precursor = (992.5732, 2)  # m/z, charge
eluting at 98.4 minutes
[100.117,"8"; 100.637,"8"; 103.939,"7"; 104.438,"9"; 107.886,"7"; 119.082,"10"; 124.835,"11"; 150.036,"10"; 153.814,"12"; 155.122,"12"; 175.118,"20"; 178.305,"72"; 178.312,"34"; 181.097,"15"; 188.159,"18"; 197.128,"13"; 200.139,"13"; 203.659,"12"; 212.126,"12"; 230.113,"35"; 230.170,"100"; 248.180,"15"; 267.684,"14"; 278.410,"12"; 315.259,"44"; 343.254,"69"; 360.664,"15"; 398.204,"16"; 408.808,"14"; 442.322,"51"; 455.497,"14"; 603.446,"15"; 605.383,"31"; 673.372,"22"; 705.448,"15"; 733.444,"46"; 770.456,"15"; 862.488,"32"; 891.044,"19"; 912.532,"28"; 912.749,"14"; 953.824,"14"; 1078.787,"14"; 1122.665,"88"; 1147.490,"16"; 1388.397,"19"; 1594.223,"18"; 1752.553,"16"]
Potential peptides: {"[+229.1629]-LVYQEPIPTAQLVQR": "99%"}
Modifications: a TMT 6/10/11-plex tag on the N-terminus | Elemental formula: C88[13C]4H151N22[15N]O25 | Error: -1.9 ppm | Matched intensity: 48% | From protein: Proteasome subunit alpha type-2 (Psma2, P49722) | Position in protein: 99-113 | Taxon: Mus musculus | Precursor neutral mass: 1983.132 Da | Specificity: one end was not made by the enzyme
Fragment annotation: y1 (175.118), y8 (912.532), y10 (1122.665), b1 (343.254), b2 (442.322), b3 (605.383), b4 (733.444), b5 (862.488), a1 (315.259), a4 (705.448), int PTAQ (398.204), whole tag (230.170)

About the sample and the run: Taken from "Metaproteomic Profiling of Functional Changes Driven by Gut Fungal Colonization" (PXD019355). Organism of origin: Mus musculus. Recorded for this sample: material: jejunal tissue. Protein digestion was performed with trypsin. Fragmentation was carried out by HCD, with Orbitrap Fusion Lumos as the instrument.